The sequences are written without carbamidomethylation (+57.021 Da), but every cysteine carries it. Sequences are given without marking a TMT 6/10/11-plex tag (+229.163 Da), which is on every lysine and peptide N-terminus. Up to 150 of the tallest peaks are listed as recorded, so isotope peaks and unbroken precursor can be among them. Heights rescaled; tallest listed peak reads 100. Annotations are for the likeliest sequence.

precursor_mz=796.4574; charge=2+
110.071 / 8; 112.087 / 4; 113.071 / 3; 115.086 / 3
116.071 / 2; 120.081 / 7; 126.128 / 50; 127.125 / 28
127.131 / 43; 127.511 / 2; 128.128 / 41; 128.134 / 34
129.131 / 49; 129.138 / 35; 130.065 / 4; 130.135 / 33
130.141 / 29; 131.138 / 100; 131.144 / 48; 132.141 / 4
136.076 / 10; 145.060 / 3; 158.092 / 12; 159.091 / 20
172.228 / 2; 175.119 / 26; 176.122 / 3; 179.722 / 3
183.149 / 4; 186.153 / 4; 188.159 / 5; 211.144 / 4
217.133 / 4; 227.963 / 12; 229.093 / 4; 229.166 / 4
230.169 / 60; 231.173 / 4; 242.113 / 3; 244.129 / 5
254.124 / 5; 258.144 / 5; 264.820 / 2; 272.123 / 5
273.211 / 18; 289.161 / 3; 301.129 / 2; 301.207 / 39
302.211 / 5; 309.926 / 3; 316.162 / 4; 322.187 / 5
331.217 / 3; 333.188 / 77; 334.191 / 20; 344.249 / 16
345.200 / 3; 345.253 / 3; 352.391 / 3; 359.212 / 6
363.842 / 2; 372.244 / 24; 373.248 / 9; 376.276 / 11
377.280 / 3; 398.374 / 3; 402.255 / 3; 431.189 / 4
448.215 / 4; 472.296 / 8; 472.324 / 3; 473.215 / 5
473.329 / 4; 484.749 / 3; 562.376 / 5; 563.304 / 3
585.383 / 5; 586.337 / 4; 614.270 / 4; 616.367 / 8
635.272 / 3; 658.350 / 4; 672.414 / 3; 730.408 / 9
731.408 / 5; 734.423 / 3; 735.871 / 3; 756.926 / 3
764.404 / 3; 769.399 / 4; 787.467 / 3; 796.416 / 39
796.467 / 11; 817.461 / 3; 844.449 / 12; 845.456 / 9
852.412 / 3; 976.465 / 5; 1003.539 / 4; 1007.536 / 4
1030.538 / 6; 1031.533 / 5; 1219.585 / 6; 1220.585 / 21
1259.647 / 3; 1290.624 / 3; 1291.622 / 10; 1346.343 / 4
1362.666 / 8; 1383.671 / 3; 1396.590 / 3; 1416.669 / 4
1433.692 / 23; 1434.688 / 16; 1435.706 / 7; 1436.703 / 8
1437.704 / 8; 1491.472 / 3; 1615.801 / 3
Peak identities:
- y1, 376.28
- y3, 562.38
- y5, 734.42
- y7, 1007.54
- b1, 359.21
- b2, 472.30
- b3, 585.38
- b4, 672.41
- b7, 1030.54
- a1, 331.22
- immonium W, 159.09
- cleaved tag, 230.17
- reporter ion, 126.13
- reporter ion, 127.13
- reporter ion, 127.13
- reporter ion, 128.13
- reporter ion, 128.13
- reporter ion, 129.13
- reporter ion, 129.14
- reporter ion, 130.14
- reporter ion, 130.14
- reporter ion, 131.14
- reporter ion, 131.14
- reporter ion isotope, 132.14
- cleaved tag isotope, 231.17
- y1 isotope, 377.28
- b7 isotope, 1031.53
Candidate sequences:
- ELISWGDSVK (high)
Formula: C67[13C]8H120N14[15N]2O21
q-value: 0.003
Measured neutral mass: 1590.900 Da

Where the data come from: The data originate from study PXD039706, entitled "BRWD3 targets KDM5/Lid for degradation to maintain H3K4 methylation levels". Species of origin: Drosophila melanogaster. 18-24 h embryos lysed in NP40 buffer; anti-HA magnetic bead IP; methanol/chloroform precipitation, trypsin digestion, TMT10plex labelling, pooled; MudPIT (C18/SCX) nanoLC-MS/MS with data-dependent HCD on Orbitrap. Peptides were generated by digestion with trypsin. Which instrument and fragmentation? Orbitrap Fusion and HCD.